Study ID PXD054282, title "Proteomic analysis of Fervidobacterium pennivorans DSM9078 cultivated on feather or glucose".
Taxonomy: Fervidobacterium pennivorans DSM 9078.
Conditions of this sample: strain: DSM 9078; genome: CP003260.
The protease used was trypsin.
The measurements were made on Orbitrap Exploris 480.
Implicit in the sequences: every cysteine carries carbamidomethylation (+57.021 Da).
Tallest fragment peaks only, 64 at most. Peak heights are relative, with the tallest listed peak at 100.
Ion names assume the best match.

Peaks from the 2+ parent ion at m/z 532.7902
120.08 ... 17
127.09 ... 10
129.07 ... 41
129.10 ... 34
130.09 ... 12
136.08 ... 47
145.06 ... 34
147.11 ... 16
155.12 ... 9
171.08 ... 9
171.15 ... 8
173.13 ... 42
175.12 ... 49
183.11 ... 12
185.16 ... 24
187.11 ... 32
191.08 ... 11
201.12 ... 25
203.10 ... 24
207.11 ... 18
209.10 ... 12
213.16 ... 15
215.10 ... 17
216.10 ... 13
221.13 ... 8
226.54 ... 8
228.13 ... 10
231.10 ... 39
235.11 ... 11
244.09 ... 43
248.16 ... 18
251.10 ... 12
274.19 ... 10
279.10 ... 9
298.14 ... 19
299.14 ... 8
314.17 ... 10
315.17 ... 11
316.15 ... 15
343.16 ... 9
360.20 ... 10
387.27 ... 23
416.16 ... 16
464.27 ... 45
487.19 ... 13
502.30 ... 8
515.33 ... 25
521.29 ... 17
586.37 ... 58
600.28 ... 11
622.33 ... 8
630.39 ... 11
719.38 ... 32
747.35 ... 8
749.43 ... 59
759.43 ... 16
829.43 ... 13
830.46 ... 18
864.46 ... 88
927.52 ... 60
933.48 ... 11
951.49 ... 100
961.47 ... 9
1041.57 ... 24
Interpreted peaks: y1 +R 175.12, y2 +V 274.19, y3 +L 387.27, y4 +Q 515.33, y5 +A 586.37, y6 +Y 749.43, y7 +D 864.46, y8 +S 951.49, b2 +LS 201.12, b3 +D 316.15, y8-H2O 933.48, b2-H2O 183.11, b3-H2O 298.14, a2 173.13, internal-LV-CO 185.16, internal-YA-CO 207.11, internal-LV 213.16, internal-YA 235.11, internal-DY-CO 251.10, internal-DY 279.10, immonium Y 136.08
Best hit: LSDYAQLVR
Assignment confidence: confident, 99%
PTMs: none
Theoretical neutral mass: 1063.5662 Da
Error: -0.3 ppm
Matched intensity: 46%
Bonds covered: 8 of 8
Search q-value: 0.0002
Protein match: Arabinose efflux permease family protein (Ferpe_1427, H9UDA5)
Position in protein: 210-218
Species: Fervidobacterium pennivorans
Measured neutral mass: 1063.566 Da
Order not shown by the fragments: none